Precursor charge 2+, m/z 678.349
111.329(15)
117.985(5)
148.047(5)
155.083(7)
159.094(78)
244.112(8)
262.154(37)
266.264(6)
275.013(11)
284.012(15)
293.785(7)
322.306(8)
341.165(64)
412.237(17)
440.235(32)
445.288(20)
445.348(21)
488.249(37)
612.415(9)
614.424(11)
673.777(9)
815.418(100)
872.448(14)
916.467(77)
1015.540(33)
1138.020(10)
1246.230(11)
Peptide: PGWVTPMVPESR - 0.99
Molecular formula: C61H94N16O17S
Cleavages seen: 6 of 11
Organism: Homo sapiens
Measured neutral mass: 1354.683 Da
Order not shown by the fragments: P1-G2, P6-V8, P9-E10, S11-R12
Fragment assignments:
111.329(15) [?]
117.985(5) [?]
148.047(5) [?]
155.083(7) [b2]
159.094(78) [imm(W)]
244.112(8) [int. GW]
262.154(37) [y2]
266.264(6) [?]
275.013(11) [?]
284.012(15) [?]
293.785(7) [?]
322.306(8) [?]
341.165(64) [b3]
412.237(17) [a4]
440.235(32) [b4]
445.288(20) [?]
445.348(21) [?]
488.249(37) [y4]
612.415(9) [?]
614.424(11) [?]
673.777(9) [?]
815.418(100) [y7]
872.448(14) [?]
916.467(77) [y8]
1015.540(33) [y9]
1138.020(10) [?]
1246.230(11) [?]

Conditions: The sample derives from Homo sapiens. Proteolytic enzyme: trypsin. Precursor fragmentation: HCD.